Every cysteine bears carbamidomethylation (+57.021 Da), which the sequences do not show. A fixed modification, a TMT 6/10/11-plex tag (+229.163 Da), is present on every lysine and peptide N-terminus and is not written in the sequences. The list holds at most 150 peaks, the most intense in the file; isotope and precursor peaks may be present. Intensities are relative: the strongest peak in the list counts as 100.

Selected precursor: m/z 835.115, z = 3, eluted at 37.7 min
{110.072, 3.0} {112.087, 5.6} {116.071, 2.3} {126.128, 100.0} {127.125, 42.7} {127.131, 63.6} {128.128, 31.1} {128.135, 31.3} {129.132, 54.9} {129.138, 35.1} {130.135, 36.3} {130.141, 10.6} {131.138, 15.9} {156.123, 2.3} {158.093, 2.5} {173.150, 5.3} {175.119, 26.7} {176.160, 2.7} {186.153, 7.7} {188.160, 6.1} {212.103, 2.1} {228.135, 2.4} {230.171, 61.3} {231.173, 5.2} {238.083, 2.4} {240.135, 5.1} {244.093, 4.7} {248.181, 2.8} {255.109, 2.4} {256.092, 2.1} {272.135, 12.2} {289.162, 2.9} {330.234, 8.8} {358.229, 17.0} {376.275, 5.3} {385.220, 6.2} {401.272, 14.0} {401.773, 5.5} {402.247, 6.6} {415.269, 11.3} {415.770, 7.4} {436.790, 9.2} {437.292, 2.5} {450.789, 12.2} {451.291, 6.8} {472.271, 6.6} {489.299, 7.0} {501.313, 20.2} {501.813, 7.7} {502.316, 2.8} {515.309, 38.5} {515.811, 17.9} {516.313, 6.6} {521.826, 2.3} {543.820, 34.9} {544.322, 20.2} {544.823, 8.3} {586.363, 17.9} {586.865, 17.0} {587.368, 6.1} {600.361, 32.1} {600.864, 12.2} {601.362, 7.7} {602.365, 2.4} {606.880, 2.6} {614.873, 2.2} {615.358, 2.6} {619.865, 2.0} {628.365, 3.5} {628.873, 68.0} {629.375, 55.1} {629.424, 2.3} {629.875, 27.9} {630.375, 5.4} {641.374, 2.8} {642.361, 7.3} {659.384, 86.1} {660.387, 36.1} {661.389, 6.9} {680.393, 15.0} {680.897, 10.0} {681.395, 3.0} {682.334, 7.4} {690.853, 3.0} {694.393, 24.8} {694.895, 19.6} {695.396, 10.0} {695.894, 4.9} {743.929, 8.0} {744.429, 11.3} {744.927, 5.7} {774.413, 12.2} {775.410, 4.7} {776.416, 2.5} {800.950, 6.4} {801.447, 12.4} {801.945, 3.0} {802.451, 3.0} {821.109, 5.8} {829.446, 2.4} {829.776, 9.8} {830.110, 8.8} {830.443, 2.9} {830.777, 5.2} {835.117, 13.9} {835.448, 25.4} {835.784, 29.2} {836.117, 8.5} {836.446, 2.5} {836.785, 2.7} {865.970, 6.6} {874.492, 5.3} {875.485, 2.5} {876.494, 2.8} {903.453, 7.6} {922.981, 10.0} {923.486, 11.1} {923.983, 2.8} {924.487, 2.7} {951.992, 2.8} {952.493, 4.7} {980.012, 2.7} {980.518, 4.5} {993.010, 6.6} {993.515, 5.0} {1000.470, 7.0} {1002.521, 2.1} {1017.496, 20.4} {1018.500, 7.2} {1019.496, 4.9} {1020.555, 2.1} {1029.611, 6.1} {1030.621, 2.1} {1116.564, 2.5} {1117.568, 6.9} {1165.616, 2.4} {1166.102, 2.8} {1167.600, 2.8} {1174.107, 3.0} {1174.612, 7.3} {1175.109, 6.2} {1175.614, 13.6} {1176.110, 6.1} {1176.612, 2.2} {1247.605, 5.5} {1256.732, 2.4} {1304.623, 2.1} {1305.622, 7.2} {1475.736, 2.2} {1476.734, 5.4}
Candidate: QNKAEGLGMVNEDGTVINR (prob. 99%)
Molecular formula: C99[13C]8H181N29[15N]2O35S
Bond coverage: 17 of 18
Protein's organism: Mus musculus
Neutral mass: 2502.323 Da
Matched peaks:
reporter 126.128
y6+ 659.384
b8++ 628.873
reporter 127.131
tag ion 230.171
b8++ isotope 629.375
reporter 129.132
reporter 127.125
b5++ 515.309
reporter 130.135
y6+ isotope 660.387
reporter 129.138
b6++ 543.820
b7++ 600.361
reporter 128.135
reporter 128.128
precursor+++ 2nd isotope 835.784
b8++ 2nd isotope 629.875
y1+ 175.119
precursor+++ isotope 835.448
b9++ 694.393
y9+ 1017.496
y4+ 501.313
b6++ isotope 544.322
b9++ isotope 694.895
b5++ isotope 515.811
b1+ 358.229
reporter 131.138
precursor+++ 835.117
b4++ 450.789
y7+ 774.413
y2-NH3+ 272.135
b7++ isotope 600.864
b10++ isotope 744.429
b3++ 415.269
b13++ isotope 923.486
reporter 130.141
b9++ 2nd isotope 695.396
b13++ 922.981
a1+ 330.234
precursor+++ 3rd isotope 836.117
b6++ 2nd isotope 544.823
b10++ 743.929
b7++ 2nd isotope 601.362
y8+ 903.453
b3++ isotope 415.770
y6-NH3+ 642.361
y9+ isotope 1018.500
y9-NH3+ 1000.470
y6+ 2nd isotope 661.389
b4++ isotope 451.291
b2+ 472.271
b5++ 2nd isotope 516.313
b15-H2O++ 993.010
y3+ 402.247
b11++ 800.950
y3-NH3+ 385.220
b5+ 1029.611
b10++ 2nd isotope 744.927
immonium R-NH3 112.087
y11+ 1247.605
b8++ 3rd isotope 630.375
tag ion isotope 231.173
b15-H2O++ isotope 993.515
b9++ 3rd isotope 695.894
y9+ 2nd isotope 1019.496
internal-NE 244.093
y7+ isotope 775.410
y2+ 289.162
b13++ 2nd isotope 923.983
y6-H2O+ 641.374
y4+ isotope 502.316
b13++ 3rd isotope 924.487
y10+ 1116.564
y1-NH3+ 158.093
y7+ 2nd isotope 776.416
precursor-NH3+++ 829.446
internal-IN 228.135
b8+ 1256.732
b5+ isotope 1030.621
y12+ 1304.623
b8-H2O++ 619.865

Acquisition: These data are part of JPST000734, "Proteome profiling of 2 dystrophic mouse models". Material from Mus musculus was analysed. Conditions of this sample: strain: C57BL/6 background; material: tibialis anterior muscle; health: mixed: healthy and Duchenne muscular dystrophy models; time: 16 weeks of age; multiplexed genotypes: wild type, mdx, mdx52 (3 mice each); fraction: IEF fraction 60. Proteins were subjected to digestion with trypsin. For these measurements the instrument was Q Exactive and fragmentation was done by HCD.